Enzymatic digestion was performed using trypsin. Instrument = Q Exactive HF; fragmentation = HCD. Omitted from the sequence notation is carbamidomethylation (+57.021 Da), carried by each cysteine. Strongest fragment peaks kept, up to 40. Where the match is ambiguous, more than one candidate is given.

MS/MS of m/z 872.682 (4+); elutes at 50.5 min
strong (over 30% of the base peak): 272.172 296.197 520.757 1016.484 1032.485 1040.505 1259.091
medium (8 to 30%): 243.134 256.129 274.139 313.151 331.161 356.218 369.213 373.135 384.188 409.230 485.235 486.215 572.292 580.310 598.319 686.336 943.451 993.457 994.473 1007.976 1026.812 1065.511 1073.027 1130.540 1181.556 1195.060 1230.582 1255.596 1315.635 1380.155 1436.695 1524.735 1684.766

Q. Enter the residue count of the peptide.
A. Residues: 31.

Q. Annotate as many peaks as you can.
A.
y(2)	272.172
y(3)	409.230
y(4)	572.292
y(5)	686.336
y(7)	943.451
y(8)	1040.505
y(8) 2+	520.757
y(10)	1255.596
y(13)	1524.735
y(14)	1684.766
y(17) 2+	1016.484
y(18) 2+	1073.027
y(19) 2+	1130.540
y(20) 2+	1195.060
y(21) 2+	1230.582
y(22) 2+	1259.091
y(23) 2+	1315.635
y(24) 2+	1380.155
y(25) 2+	1436.695
b(3)	331.161
y(17)-NH3 2+	1007.976
b(3)-H2O	313.151
b(4)-H2O	384.188
b(5)-H2O	485.235
b(5)-NH3	486.215
b(6)-H2O	598.319
internal-IE	243.134
internal-TAT-H2O	256.129
internal-TAT	274.139
internal-IIE	356.218
internal-GAED	373.135

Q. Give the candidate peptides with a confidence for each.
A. TQTATIIEIGAEDIPLHCPTANTPAWNYHPR - 99%

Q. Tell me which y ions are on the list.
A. y2, y3, y4, y5, y7, y8, y10, y13, y14, y17, y18, y19, y20, y21, y22, y23, y24 and y25.

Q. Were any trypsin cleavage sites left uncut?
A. No missed sites.

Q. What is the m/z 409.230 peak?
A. m/z 409.230 corresponds to y(3), i.e. the last 3 residues (HPR), charge 1+.